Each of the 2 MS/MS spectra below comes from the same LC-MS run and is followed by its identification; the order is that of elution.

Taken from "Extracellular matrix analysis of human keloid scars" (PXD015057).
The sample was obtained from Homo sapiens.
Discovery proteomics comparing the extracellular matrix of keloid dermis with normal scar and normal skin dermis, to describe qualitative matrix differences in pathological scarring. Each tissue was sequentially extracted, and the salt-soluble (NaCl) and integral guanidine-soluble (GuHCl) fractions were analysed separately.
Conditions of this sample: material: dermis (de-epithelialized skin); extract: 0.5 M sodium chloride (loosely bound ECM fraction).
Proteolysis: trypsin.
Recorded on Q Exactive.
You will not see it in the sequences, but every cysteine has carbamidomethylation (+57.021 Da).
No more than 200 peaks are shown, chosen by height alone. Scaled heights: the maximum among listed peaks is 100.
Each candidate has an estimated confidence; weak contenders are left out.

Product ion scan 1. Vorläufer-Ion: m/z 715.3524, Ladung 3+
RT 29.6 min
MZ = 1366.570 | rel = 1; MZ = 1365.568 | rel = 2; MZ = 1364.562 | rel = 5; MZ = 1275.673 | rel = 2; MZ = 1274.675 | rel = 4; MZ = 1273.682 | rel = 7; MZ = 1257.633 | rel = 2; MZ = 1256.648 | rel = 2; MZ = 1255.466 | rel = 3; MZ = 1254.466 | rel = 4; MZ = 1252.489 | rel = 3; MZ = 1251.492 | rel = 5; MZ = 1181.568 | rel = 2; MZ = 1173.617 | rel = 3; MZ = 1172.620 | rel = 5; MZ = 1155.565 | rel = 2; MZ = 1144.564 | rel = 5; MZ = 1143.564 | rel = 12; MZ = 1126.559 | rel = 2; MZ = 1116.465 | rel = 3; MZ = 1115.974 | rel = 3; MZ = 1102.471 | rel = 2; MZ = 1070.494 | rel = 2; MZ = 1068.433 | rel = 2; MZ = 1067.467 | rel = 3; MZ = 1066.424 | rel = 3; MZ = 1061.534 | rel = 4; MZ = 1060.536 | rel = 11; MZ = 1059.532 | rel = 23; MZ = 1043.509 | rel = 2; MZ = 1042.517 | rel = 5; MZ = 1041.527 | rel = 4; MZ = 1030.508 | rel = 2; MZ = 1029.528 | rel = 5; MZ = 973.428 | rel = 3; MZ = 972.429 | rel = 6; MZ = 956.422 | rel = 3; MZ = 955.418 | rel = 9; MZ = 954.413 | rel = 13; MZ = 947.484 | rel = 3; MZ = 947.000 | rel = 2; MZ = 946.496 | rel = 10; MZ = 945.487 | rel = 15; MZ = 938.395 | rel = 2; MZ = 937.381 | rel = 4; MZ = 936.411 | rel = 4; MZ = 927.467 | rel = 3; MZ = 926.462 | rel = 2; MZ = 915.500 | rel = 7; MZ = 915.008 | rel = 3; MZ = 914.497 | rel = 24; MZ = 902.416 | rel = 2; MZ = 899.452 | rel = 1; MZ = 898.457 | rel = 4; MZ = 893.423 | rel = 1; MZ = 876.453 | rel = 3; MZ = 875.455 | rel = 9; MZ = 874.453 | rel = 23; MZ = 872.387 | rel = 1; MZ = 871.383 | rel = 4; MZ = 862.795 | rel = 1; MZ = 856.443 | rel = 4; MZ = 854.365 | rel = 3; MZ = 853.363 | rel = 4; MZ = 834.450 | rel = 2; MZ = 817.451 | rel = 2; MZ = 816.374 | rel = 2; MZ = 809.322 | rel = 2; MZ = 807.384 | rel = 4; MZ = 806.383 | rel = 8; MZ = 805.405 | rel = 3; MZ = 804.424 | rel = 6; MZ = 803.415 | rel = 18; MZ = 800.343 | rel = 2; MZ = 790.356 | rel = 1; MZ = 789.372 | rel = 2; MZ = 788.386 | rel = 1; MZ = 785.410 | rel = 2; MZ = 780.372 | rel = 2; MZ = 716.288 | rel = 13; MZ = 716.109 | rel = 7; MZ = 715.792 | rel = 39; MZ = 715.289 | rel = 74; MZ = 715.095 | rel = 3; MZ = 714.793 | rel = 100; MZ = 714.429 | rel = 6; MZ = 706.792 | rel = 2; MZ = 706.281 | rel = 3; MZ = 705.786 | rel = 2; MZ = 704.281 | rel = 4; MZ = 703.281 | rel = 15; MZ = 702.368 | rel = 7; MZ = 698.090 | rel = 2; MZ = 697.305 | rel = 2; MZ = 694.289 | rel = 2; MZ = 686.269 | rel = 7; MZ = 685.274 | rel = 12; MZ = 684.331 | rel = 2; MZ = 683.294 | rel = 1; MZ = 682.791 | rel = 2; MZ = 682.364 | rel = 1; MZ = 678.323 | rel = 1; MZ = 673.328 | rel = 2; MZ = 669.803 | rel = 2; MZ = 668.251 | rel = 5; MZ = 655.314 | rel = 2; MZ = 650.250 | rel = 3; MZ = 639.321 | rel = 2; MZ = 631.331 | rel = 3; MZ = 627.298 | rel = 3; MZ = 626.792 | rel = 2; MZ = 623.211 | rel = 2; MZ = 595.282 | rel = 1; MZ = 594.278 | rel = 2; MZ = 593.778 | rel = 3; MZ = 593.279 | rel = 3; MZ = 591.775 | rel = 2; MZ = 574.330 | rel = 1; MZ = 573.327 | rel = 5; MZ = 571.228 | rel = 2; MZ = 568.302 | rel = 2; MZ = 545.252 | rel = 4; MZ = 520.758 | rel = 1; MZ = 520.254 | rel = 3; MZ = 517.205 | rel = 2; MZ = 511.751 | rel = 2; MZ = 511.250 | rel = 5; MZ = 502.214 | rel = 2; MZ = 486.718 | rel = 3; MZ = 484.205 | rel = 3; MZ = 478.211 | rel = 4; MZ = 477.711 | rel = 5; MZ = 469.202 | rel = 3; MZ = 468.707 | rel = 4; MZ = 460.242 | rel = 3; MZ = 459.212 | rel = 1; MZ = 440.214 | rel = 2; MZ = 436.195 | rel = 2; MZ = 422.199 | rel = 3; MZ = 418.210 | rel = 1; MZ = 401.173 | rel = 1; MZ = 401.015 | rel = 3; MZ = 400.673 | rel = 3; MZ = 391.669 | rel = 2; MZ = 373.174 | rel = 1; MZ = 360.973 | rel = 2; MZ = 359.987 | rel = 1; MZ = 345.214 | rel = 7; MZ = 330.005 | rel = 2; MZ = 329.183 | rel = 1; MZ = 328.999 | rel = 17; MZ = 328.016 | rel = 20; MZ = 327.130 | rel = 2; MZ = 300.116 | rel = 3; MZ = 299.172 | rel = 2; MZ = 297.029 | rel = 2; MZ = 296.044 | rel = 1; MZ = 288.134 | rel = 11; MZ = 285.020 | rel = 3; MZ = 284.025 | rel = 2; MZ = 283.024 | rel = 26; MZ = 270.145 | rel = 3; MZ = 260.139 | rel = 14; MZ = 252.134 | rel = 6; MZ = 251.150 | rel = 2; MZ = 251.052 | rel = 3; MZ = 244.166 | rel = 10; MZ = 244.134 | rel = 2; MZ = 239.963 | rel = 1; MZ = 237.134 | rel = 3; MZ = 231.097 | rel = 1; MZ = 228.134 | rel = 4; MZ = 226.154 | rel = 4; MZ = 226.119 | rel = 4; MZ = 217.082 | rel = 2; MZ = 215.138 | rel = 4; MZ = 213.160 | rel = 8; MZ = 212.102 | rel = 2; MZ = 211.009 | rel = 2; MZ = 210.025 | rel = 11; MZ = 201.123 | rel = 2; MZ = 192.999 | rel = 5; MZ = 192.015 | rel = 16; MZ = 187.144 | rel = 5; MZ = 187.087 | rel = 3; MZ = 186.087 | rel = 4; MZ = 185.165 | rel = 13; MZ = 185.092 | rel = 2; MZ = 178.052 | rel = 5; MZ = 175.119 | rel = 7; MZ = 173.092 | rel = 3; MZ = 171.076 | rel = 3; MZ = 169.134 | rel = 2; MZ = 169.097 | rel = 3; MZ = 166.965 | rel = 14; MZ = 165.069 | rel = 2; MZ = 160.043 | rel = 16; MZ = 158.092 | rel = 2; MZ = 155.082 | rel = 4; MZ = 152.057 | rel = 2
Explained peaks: 244.166 y2 | 345.214 y3 | 460.242 y4 | 573.327 y5 | 702.368 y6 | 803.415 y7 | 874.453 y8 | 945.487 y9 | 1059.532 y10 | 1172.620 y11 | 1273.682 y12 | 373.174 b3 | 187.087 b3^2 | 502.214 b4 | 703.281 b6 | 800.343 b7 | 400.673 b7^2 | 871.383 b8 | 436.195 b8^2 | 972.429 b9 | 486.718 b9^2 | 226.154 y2-H2O | 785.410 y7-H2O | 856.443 y8-H2O | 927.467 y9-H2O | 1041.527 y10-H2O | 1042.517 y10-NH3 | 1256.648 y12-NH3 | 484.205 b4-H2O | 571.228 b5-H2O | 685.274 b6-H2O | 686.269 b6-NH3 | 391.669 b7-H2O^2 | 853.363 b8-H2O | 954.413 b9-H2O | 477.711 b9-H2O^2 | 591.775 b11-NH3^2 | 626.792 b12-H2O^2 | 217.082 a2 | 252.134 internal PAT-H2O | 270.145 internal PAT | 299.172 internal INA | 329.183 internal TIN | 459.212 internal TELD | 401.173 b7^2+i | 478.211 b9-H2O^2+i | 574.330 y5+i | 627.298 b12-H2O^2+i | 704.281 b6+i | 804.424 y7+i | 854.365 b8-H2O+i | 872.387 b8+i | 875.455 y8+i | 876.453 y8+2i | 946.496 y9+i | 955.418 b9-H2O+i | 956.422 b9-H2O+2i | 973.428 b9+i | 1060.536 y10+i | 1061.534 y10+2i | 1173.617 y11+i | 1274.675 y12+i | 1275.673 y12+2i
Likeliest peptide: EDKESNPATINAATELDTPK (prob. 0.99)
Modifications: none; Residues whose order the peaks leave open: E1-K3, S5-N6, P19-K20

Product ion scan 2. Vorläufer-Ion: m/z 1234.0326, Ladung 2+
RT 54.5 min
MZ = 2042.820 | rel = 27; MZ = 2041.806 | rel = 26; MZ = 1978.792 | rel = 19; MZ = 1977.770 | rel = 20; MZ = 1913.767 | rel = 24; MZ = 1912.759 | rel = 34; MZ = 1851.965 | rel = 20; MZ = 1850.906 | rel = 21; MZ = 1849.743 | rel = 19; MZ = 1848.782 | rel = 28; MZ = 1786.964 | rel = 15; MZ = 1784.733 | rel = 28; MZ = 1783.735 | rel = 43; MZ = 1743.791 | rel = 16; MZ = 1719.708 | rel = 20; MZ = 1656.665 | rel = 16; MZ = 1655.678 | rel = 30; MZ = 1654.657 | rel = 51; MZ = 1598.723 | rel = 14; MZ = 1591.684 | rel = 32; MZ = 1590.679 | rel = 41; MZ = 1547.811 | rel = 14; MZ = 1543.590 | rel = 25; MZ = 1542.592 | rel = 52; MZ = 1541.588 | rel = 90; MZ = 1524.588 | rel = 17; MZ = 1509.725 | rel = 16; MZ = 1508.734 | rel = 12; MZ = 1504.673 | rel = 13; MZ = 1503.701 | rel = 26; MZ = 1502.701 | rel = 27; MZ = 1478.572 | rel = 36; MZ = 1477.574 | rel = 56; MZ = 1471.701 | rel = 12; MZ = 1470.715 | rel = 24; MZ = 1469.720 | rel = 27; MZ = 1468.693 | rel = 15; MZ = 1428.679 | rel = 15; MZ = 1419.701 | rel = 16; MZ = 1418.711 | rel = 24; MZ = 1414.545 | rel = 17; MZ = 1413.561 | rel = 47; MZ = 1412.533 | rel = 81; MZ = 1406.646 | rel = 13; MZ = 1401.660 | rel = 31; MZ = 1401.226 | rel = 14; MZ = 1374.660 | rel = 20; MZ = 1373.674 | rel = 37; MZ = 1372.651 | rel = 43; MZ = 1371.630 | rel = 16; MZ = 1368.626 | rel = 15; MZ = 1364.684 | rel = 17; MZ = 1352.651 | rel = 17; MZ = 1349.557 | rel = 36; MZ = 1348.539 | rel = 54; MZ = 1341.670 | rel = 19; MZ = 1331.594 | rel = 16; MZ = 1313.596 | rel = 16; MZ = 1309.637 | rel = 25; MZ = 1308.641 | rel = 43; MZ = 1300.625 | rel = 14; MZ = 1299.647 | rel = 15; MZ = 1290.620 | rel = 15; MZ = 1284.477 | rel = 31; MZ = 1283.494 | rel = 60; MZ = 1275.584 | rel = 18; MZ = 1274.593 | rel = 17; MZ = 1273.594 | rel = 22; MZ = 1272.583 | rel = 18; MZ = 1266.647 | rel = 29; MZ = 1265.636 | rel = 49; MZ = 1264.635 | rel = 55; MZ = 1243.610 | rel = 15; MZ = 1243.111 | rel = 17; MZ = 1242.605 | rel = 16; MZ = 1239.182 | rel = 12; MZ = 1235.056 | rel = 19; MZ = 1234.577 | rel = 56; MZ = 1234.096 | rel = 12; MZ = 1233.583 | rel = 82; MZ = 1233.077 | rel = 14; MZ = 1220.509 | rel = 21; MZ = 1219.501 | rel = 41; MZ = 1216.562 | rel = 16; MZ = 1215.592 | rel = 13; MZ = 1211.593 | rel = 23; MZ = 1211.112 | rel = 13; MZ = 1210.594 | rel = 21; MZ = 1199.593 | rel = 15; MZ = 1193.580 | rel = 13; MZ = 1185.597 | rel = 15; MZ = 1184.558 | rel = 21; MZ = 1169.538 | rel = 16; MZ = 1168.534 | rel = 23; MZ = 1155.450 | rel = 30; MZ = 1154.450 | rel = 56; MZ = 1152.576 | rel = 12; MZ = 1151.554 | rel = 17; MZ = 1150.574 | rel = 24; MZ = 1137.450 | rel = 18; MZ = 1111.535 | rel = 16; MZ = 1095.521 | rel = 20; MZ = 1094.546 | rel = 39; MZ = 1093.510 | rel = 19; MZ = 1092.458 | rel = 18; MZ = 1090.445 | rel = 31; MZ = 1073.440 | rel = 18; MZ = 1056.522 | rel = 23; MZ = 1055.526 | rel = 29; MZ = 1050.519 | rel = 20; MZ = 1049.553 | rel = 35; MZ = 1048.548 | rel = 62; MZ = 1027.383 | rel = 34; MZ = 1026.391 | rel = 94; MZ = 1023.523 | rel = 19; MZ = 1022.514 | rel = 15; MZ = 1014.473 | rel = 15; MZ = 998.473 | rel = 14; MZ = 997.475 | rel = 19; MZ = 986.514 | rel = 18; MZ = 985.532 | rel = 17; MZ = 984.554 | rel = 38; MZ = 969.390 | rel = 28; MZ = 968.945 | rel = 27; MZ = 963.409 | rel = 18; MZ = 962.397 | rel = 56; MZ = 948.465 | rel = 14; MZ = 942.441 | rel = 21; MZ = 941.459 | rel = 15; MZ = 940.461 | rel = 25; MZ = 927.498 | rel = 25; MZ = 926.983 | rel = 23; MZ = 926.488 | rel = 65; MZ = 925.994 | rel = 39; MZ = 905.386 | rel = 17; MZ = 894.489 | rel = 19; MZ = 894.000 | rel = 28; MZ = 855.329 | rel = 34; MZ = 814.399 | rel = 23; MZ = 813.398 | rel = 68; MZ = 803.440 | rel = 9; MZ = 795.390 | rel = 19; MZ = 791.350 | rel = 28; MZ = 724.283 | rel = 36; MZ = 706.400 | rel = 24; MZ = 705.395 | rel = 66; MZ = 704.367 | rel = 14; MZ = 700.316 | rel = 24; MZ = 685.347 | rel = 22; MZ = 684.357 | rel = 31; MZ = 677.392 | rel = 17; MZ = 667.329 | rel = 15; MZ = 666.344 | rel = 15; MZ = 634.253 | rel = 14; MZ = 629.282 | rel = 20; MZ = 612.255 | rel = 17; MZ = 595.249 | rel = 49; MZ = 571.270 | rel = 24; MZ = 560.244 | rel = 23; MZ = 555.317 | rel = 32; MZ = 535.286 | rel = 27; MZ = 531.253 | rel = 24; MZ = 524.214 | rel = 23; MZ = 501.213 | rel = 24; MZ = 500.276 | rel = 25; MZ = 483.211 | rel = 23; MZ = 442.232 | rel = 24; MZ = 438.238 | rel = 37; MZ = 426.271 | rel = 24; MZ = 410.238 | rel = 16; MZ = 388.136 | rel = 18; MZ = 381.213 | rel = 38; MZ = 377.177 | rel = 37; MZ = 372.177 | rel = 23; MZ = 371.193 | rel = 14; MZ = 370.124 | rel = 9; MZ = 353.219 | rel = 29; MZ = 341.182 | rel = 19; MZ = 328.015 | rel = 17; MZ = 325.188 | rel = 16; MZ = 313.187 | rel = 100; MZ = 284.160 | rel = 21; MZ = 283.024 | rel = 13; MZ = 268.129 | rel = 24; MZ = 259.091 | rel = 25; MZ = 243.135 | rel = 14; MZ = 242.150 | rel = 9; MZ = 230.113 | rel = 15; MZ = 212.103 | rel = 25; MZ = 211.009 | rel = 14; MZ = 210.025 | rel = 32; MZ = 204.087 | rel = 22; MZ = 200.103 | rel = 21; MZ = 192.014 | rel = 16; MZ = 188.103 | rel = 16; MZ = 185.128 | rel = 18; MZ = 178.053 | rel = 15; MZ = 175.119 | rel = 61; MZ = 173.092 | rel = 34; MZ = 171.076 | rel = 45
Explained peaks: 175.119 y1 | 377.177 y3 | 524.214 y4 | 595.249 y5 | 724.283 y6 | 855.329 y7 | 969.390 y8 | 1026.391 y9 | 1154.450 y10 | 1283.494 y11 | 1412.533 y12 | 1541.588 y13 | 1654.657 y14 | 1783.735 y15 | 1912.759 y16 | 2041.806 y17 | 185.128 b2 | 313.187 b3 | 426.271 b4 | 555.317 b5 | 684.357 b6 | 813.398 b7 | 926.488 b8 | 1055.526 b9 | 1184.558 b10 | 1313.596 b11 | 1743.791 b15 | 531.253 y5-CH4SO | 962.397 y9-CH4SO | 1137.450 y10-NH3 | 1219.501 y11-CH4SO | 1348.539 y12-CH4SO | 1719.708 y15-CH4SO | 666.344 b6-H2O | 667.329 b6-NH3 | 795.390 b7-H2O | 370.124 internal EEE-H2O | 371.193 internal QLE | 372.177 internal LEE | 388.136 internal EEE | 442.232 internal AQLE | 814.399 b7+i | 927.498 b8+i | 963.409 y9-CH4SO+i | 1056.522 b9+i | 1155.450 y10+i | 1220.509 y11-CH4SO+i | 1542.592 y13+i | 1543.590 y13+2i | 1784.733 y15+i | 1913.767 y16+i | 2042.820 y17+i
Likeliest peptide: IAQLEEELEEEQGNMEAM[Oxidation]SDR (prob. 0.99)
Modifications: oxidation on M18; Residues whose order the peaks leave open: I1-A2, S19-D20